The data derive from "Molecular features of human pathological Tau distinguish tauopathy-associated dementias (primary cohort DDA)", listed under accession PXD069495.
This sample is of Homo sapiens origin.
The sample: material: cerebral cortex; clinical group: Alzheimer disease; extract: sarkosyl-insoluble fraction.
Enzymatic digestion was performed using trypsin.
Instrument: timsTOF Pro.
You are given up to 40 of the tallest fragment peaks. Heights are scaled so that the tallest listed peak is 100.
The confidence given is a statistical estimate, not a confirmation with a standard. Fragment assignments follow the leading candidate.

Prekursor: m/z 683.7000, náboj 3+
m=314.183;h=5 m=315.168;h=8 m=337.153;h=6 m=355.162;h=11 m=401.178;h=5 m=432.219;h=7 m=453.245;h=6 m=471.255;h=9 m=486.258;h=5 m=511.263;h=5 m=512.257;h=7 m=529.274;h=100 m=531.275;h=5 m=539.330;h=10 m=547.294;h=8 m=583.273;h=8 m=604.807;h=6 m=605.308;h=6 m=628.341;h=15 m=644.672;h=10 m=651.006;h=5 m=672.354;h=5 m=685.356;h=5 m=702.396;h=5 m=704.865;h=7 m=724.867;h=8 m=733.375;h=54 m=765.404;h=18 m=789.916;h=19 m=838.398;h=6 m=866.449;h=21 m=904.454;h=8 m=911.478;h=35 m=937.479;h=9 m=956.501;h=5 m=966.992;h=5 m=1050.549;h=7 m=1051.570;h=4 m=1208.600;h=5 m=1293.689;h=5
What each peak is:
529.27	y6
733.38	y15^2
911.48	y18^2
866.45	y9
789.92	y16^2
765.40	y8
628.34	y7
471.26	b4
315.17	b3
547.29	y11^2
724.87	y15-NH3^2
704.87	y14^2
432.22	y5
605.31	y12^2 isotope
453.25	b4-H2O
604.81	y12^2
956.50	b9
966.99	y19-NH3^2
1208.60	y12
Call: VQSK[+27.9949]IGSLDNITHVPGGGNK (0.80); alternatively VQS[+27.9949]KIGSLDNITHVPGGGNK (0.05)
The site of the modification is ambiguous.